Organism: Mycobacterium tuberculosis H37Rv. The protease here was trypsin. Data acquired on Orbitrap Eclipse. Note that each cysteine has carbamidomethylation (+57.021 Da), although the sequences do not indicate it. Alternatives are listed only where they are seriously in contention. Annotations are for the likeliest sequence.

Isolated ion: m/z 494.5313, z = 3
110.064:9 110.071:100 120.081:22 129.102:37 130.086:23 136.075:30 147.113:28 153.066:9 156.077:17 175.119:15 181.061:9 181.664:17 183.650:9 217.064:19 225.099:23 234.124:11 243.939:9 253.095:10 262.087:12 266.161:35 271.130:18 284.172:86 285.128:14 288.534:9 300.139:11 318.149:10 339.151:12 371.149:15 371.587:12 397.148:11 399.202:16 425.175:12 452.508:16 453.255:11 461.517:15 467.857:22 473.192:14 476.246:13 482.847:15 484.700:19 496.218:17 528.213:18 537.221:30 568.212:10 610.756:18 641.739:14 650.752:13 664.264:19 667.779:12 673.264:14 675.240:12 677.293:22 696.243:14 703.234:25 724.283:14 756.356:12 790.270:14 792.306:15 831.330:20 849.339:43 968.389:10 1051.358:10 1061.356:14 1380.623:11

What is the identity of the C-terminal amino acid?
K (lysine).

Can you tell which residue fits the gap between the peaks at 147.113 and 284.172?
The residue mass of histidine (H) is 137.059, which matches the gap of 137.059.

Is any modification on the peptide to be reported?
Yes, this peptide has oxidation on M1.

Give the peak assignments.
y1+ +K 147.11, y2+ +H 284.17, y3+ +D 399.20, y5+ +YD 677.29, y5++ 339.15, y7+ +GD 849.34, y7++ 425.18, y9++ +SH 537.22, y10++ +F 610.76, y11++ +N 667.78, b2+ +M(ox)N 262.09, y1-H2O+ 129.10, y1-NH3+ 130.09, y2-H2O+ 266.16, y4-H2O+ 496.22, y7-H2O+ 831.33, y8-H2O+ 968.39, y8-H2O++ 484.70, y9-H2O++ 528.21, int SH 225.10, int DH 253.10, int SHGD 397.15, immonium H 110.07, immonium F 120.08, immonium Y 136.08

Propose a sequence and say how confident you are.
M(ox)NFSHGDYDDHK, near certain

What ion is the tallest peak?
The signal at m/z 110.071 corresponds to immonium H, namely the immonium ion of histidine.

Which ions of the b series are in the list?
b2.